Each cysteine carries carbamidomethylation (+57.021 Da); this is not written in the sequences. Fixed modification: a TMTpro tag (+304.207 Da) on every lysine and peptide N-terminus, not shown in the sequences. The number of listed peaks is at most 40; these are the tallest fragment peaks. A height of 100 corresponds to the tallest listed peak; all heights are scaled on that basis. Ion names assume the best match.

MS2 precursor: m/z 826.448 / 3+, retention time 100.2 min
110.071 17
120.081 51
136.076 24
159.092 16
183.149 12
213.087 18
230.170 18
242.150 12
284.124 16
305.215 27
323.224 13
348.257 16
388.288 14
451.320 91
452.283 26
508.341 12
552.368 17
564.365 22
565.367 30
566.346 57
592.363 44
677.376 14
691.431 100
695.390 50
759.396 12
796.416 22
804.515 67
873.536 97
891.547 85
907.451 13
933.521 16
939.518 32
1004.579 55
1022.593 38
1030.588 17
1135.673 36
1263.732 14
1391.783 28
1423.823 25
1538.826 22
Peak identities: 451.32 y1; 566.35 y2; 695.39 y3; 939.52 y5; 592.36 b3; 691.43 b4; 804.52 b5; 891.55 b6; 1022.59 b7; 1135.67 b8; 1263.73 b9; 1391.78 b10; 1538.83 b11; 677.38 y3-H2O; 873.54 b6-H2O; 1004.58 b7-H2O; 564.37 a3; 242.15 internal LQ; 305.22 intact tag
Candidate sequences:
* SSLVLSMLQQM[+15.9949]LMEDK [very strong]
Chemical formula: C94[13C]14H187N21[15N]4O33S3 | Backbone bonds with an ion: 12 of 15 | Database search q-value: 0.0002 | Protein's organism: Rattus norvegicus | Observed mass: 2476.322 Da

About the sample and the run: The origin of the sample is Rattus norvegicus. Experimental condition: material: hippocampus; time: young adult (8 weeks old at start); tmt mix: ethanol gavage and water gavage rats; fraction: 16. Digested with trypsin. Acquisition instrument: Q Exactive HF.